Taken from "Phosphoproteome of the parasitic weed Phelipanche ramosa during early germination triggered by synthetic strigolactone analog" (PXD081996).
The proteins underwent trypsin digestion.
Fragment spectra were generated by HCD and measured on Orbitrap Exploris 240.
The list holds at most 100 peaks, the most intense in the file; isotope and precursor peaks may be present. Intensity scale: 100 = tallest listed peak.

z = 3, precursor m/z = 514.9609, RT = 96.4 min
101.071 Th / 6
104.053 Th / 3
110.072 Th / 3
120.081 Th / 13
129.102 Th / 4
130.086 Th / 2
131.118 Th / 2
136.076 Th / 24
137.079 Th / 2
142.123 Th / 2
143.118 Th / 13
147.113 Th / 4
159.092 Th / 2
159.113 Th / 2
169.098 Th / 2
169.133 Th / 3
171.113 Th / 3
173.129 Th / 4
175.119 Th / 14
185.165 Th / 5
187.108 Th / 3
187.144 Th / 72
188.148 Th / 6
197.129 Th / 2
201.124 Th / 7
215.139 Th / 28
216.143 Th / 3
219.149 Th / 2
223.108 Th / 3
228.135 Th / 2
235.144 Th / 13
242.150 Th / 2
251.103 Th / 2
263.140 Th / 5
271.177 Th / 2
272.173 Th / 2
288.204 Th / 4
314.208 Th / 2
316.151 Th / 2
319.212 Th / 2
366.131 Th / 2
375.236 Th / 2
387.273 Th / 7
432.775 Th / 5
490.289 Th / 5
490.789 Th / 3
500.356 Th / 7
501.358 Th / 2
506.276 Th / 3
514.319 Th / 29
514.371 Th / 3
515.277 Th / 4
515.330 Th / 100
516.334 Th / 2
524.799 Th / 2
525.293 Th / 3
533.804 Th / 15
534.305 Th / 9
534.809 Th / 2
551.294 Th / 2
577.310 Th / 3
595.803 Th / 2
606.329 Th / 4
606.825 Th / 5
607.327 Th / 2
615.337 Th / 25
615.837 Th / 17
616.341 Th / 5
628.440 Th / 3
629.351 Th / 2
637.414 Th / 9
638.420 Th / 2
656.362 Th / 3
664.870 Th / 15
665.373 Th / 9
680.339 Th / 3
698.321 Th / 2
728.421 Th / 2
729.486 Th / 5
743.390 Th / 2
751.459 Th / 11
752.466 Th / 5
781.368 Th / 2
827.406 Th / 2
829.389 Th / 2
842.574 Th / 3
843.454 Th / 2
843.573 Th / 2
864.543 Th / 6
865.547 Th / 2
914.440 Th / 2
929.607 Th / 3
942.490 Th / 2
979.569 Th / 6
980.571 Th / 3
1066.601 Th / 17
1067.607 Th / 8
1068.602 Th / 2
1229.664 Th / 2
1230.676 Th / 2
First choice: TLVYSDLNHIVLR
Assignment confidence: 0.99
Other possibilities: none
Molecular formula: C70H115N19O20 | Calculated monoisotopic mass: 1541.8566 Da | Mass error: +2.8 ppm | Intensity explained: 60% | Bond coverage: 11 of 12 | Neutral mass: 1541.861 Da
Assigned peaks: 110.072 imm H; 136.076 imm Y; 137.079 imm Y isotope; 175.119 y1; 187.144 a2; 188.148 a2 isotope; 197.129 b2-H2O; 215.139 b2; 216.143 b2 isotope; 223.108 internal YS-CO; 228.135 internal LN; 235.144 internal VY-CO; 251.103 internal YS; 263.140 internal VY; 271.177 y2-NH3; 288.204 y2; 314.208 b3; 316.151 internal SDL; 319.212 y5++; 366.131 internal YSD; 387.273 y3; 432.775 y7++; 490.289 y8++; 490.789 y8++ isotope; 500.356 y4; 501.358 y4 isotope; 524.799 y9-H2O++; 525.293 y9-NH3++; 533.804 y9++; 534.305 y9++ isotope; 534.809 y9++ 2nd isotope; 606.329 y10-H2O++; 606.825 y10-NH3++; 607.327 y10-NH3++ isotope; 615.337 y10++; 615.837 y10++ isotope; 616.341 y10++ 2nd isotope; 637.414 y5; 638.420 y5 isotope; 656.362 y11-NH3++; 664.870 y11++; 665.373 y11++ isotope; 751.459 y6; 752.466 y6 isotope; 864.543 y7; 865.547 y7 isotope; 979.569 y8; 980.571 y8 isotope; 1066.601 y9; 1067.607 y9 isotope; 1068.602 y9 2nd isotope; 1229.664 y10; 1230.676 y10 isotope